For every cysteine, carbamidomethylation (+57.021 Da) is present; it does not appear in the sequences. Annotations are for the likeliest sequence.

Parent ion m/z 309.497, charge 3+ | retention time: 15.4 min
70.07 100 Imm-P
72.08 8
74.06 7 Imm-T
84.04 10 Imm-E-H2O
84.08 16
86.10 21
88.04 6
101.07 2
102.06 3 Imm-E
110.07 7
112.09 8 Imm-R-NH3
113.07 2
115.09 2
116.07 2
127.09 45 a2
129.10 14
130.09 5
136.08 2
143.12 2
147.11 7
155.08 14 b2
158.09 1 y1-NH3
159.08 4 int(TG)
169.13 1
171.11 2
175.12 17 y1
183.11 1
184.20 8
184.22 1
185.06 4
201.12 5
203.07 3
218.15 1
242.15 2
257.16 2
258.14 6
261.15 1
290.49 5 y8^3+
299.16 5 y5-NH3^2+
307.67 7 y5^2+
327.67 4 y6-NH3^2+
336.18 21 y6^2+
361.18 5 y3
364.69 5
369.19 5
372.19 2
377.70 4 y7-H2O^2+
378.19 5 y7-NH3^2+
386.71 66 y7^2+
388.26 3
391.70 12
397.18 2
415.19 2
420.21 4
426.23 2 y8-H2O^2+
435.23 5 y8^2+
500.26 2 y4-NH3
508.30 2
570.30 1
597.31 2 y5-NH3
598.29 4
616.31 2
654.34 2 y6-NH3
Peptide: GPTGPRGER
Assignment confidence: highly likely, 90%
PTMs: none; Monoisotopic mass: 925.4730 Da; Order not shown by the fragments: P5-R6, G7-E8

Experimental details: The sample originates from Homo sapiens. Sample details: material: high-grade serous ovarian tumour tissue; clinical group: high-grade serous ovarian cancer. Protease for the digest: trypsin. Fragmentation was carried out by HCD.